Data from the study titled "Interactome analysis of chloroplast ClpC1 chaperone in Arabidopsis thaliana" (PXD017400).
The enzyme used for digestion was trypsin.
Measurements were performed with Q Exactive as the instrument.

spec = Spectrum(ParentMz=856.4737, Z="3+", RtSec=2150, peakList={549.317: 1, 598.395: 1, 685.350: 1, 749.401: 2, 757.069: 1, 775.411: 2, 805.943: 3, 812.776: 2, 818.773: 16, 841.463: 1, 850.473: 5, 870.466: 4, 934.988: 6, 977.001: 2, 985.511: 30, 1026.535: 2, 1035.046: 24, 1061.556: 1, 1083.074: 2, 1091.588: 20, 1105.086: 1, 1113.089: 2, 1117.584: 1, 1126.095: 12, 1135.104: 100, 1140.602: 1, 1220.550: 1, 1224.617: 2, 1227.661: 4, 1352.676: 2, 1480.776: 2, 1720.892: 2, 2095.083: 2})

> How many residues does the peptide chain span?
20 residues long.

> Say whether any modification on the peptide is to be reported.
Yes, carbamidomethylation on K2.

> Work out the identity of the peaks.
549.32 = y4; 775.41 = y6 +PE; 685.35 = y10^2+; 749.40 = y11^2+ +K; 805.94 = y12^2+ +L; 870.47 = y13^2+ +E; 934.99 = y14^2+ +E; 985.51 = y15^2+ +T; 1035.05 = y16^2+ +V; 1091.59 = y17^2+ +L; 1135.10 = y18^2+ +S; 757.07 = y18^3+; 1227.66 = y19^2+ +K[Carbamidomethyl]; 818.77 = y19^3+; 598.40 = b5; 1061.56 = y8-17; 1224.62 = y9-17; 1352.68 = y10-17; 1480.78 = y11-17; 977.00 = y15-17^2+; 1026.54 = y16-17^2+; 1083.07 = y17-17^2+; 1126.10 = y18-18^2+; 850.47 = prec-18^3+

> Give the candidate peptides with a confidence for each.
IK[Carbamidomethyl]SLVTEELKQYFRPEFLNR - highly likely, 85%